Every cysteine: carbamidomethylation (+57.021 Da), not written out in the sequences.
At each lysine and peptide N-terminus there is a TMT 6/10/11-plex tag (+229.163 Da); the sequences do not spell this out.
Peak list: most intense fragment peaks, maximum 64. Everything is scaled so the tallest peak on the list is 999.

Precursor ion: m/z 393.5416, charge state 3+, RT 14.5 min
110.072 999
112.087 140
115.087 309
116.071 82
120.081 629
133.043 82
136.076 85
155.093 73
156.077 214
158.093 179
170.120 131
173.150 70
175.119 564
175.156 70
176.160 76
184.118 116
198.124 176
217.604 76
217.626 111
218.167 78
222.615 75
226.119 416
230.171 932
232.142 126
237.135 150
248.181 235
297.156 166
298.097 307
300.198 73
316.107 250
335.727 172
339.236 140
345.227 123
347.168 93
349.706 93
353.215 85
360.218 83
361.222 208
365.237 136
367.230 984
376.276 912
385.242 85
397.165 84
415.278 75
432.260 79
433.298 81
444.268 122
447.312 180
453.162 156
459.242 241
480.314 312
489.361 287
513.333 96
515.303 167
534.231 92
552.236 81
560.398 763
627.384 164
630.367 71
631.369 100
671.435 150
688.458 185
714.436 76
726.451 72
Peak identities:
m/z 156.077: y1
m/z 316.107: y2
m/z 453.162: y3
m/z 552.236: y4
m/z 367.230: b1
m/z 184.118: b1++
m/z 480.314: b2
m/z 627.384: b3
m/z 726.451: b4
m/z 432.260: b5++
m/z 298.097: y2-H2O
m/z 339.236: a1
m/z 397.165: int(VHC)
m/z 110.072: H immonium
m/z 120.081: F immonium
m/z 133.043: C(cam) immonium
m/z 230.171: tag ion
Hits:
1) HLFVHCH [very high, 99%]
Modifications: only the fixed ones | Chemical formula: C51[13C]4H80N15[15N]O11S | Precursor mass error: +1.0 ppm | Matched intensity: 41% | Backbone bonds with an ion: 6 of 6 | Protein: mitogen-activated protein kinase kinase kinase (Map3k2, F1M9D0) | Protein positions: 613-619 | Organism: Rattus norvegicus | Measured neutral mass: 1177.603 Da | Residues whose order the peaks leave open: none

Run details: Species: Rattus norvegicus. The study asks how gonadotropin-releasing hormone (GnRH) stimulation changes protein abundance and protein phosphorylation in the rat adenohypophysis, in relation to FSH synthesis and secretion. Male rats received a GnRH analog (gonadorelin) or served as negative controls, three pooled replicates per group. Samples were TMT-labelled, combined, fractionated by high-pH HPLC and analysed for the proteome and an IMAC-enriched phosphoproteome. Recorded for this sample: material: adenohypophysis; multiplexed conditions: negative control and GnRH (gonadorelin) treated. Enzyme used for proteolysis: trypsin. Acquired on Q Exactive HF with HCD.